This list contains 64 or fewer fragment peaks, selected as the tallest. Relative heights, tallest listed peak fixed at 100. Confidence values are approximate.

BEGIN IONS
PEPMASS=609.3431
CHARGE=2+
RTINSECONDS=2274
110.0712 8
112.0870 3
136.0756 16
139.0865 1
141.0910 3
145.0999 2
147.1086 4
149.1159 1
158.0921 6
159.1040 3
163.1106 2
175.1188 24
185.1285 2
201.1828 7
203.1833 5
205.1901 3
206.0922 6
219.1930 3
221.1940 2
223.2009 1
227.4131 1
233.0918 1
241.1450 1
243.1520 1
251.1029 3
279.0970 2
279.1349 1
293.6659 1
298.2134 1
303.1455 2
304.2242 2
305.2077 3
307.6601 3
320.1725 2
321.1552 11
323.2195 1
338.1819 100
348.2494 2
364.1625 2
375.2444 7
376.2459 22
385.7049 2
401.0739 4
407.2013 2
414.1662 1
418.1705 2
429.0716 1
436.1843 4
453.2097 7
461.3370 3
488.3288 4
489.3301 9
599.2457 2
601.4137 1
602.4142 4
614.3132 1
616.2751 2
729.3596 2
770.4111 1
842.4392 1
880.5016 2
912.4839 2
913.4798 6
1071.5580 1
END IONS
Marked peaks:
ion	m/z
R-NH3 immonium	112.0870
Y immonium	136.0756
y1-NH3	158.0921
y1	175.1188
internal YN(+0.98)-CO	251.1029
internal YN(+0.98)	279.0970
y2-H2O	320.1725
y2-NH3	321.1552
y2	338.1819
a1	348.2494
b1	376.2459
y3-NH3	436.1843
y3	453.2097
a2	461.3370
b2	489.3301
y4-NH3	599.2457
b3	602.4142
y4	616.2751
y5	729.3596
y6	842.4392
b5	880.5016
Possible identities:
  (+304.21)-AILYN(+0.98)YR (firm)
Calculated monoisotopic mass: 1216.6759 Da | Mass error: -3.5 ppm | Explained intensity: 67% | Cleavages seen: 6 of 6 | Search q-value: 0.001 | Observed mass: 1216.672 Da

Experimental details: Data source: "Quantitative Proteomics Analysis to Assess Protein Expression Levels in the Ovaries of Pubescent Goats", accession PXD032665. The sample was taken from Capra hircus. Recorded for this sample: strain: Anhui white goat; material: ovary; itraq mix: prepubertal and pubertal ovaries. Digestion protease: trypsin. The instrument used was Q Exactive HF.